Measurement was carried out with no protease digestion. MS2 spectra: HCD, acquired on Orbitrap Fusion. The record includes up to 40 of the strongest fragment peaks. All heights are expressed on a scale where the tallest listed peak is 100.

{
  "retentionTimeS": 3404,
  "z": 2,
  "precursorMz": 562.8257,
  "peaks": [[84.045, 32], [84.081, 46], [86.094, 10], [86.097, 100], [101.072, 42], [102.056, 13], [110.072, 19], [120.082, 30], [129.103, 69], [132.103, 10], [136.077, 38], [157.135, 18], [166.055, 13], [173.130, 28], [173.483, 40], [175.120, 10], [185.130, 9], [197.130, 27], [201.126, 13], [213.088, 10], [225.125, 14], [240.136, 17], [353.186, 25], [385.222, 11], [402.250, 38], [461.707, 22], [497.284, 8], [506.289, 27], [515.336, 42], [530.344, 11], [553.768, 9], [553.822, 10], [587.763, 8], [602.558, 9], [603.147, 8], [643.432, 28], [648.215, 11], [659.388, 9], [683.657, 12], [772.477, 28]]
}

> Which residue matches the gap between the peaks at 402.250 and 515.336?
Taking the difference yields 113.086, in agreement with leucine or isoleucine (L/I), residue mass 113.084.

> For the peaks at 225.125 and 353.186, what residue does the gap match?
The gap is 128.061, which matches glutamine (Q), residue mass 128.059.

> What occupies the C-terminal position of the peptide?
Leucine or isoleucine (L/I)

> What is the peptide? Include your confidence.
(-17.03)-QLQEKLNRL
Estimated confidence: 99%
Alternative assignments: none

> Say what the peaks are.
y1 132.103
y3 402.250
y4 515.336
y5 643.432
y6 772.477
b2 225.125
b3 353.186
b8 2+ 497.284
y3-NH3 385.222
a1 84.045
a2 197.130
parent-H2O 2+ 553.822
imm. K-NH3 84.081
imm. L/I 86.097
imm. Q 101.072
imm. E 102.056

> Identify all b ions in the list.
b2, b3 and b8.

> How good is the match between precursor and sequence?
The m/z should be 562.8248 in theory, so the error is +1.7 ppm.

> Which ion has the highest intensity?
m/z 86.097 represents imm. L/I, namely the immonium ion of leucine or isoleucine.